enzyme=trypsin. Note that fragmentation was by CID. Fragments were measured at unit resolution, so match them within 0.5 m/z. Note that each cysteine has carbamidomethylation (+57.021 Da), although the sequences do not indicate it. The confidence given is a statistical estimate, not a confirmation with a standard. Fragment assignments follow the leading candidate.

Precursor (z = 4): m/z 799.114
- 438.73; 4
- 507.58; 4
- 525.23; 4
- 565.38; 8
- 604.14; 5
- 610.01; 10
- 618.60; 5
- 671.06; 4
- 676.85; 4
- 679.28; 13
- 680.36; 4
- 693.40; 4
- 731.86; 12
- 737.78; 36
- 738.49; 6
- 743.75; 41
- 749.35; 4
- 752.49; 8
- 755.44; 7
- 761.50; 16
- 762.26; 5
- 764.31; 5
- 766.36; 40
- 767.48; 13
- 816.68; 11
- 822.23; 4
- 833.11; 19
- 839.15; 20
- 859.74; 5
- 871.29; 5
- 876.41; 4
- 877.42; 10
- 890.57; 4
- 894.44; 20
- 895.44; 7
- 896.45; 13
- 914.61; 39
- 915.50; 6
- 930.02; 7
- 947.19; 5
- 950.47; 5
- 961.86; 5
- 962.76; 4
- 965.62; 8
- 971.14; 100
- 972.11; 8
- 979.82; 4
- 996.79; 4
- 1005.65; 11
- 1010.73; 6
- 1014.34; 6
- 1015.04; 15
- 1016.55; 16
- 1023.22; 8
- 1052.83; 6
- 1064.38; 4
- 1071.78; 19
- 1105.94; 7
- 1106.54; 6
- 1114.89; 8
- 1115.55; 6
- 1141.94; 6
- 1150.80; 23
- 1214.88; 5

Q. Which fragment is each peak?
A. {"y5": 565.38, "y6 +N": 679.28, "y7 +S": 766.36, "y8 +Q": 894.44, "y9 +A": 965.62, "b8": 950.47, "b14^2": 833.11, "b15^2 +Y": 914.61, "b15^3": 610.01, "b16^2 +I": 971.14, "b18^2 +SN": 1071.78, "b19^2 +S": 1114.89, "b19^3": 743.75, "b20^2 +A": 1150.80, "b22^3 +QS": 839.15, "b24^3 +NG": 896.45, "b27^3 +TLM[Oxidation]": 1016.55, "y8-18": 876.41, "b17-18^2": 1005.65, "y8-17 or b23^3": 877.42, "y6 isotope": 680.36, "y7 isotope": 767.48, "y8 isotope": 895.44}

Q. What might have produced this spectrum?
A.
- NRDEGSYQVDETRNYISNSAQSNGTLM[Oxidation]K	0.99

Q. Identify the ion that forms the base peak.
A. The signal at m/z 971.14 is annotated b16^2: the first 16 residues (NRDEGSYQVDETRNYI), charge 2+.

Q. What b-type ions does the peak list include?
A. b8, b14, b15, b16, b18, b19, b20, b22, b24 and b27.

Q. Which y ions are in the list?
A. y5, y6, y7, y8 and y9.

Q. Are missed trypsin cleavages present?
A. Missed cleavage count: 2; located after R2 and R13.